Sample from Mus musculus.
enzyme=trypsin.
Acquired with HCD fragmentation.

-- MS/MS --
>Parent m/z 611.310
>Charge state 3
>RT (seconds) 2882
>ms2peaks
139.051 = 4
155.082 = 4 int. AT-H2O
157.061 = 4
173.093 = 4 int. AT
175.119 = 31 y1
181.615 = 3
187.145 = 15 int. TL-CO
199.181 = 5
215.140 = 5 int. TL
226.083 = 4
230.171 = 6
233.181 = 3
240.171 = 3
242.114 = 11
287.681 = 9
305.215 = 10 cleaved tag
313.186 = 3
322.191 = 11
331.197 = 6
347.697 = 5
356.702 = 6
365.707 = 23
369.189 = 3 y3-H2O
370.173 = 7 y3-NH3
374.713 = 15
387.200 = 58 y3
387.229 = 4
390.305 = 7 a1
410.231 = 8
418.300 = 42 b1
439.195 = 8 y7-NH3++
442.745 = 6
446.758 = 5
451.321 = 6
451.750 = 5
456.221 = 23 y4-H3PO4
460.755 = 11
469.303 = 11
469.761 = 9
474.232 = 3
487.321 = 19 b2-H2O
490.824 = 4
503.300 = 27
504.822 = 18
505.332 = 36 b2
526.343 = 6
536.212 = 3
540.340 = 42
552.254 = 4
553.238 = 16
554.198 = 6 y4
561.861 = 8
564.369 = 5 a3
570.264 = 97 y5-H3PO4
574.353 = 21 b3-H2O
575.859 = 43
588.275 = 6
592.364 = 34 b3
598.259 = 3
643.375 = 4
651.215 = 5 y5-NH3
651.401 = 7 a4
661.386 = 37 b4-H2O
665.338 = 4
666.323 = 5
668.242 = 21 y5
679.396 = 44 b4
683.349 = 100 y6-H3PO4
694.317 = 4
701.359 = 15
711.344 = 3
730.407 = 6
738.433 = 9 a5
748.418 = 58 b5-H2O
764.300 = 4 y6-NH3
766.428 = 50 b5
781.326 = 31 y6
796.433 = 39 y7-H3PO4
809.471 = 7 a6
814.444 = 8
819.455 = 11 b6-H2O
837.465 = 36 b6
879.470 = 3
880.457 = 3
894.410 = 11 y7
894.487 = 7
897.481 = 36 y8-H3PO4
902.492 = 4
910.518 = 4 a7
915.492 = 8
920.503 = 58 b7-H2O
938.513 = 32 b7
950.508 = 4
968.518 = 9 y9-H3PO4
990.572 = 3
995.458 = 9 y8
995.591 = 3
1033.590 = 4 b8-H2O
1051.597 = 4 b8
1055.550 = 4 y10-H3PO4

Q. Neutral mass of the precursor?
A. 1830.908 Da, calculated as (m/z − 1.00728) × 3.

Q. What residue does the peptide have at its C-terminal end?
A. Arginine, symbol R.

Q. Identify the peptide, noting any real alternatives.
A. [TMTpro]-LSSSSATLLNS[Phospho]PDR (confidence 0.99)

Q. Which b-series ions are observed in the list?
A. b1, b2, b3, b4, b5, b6, b7 and b8.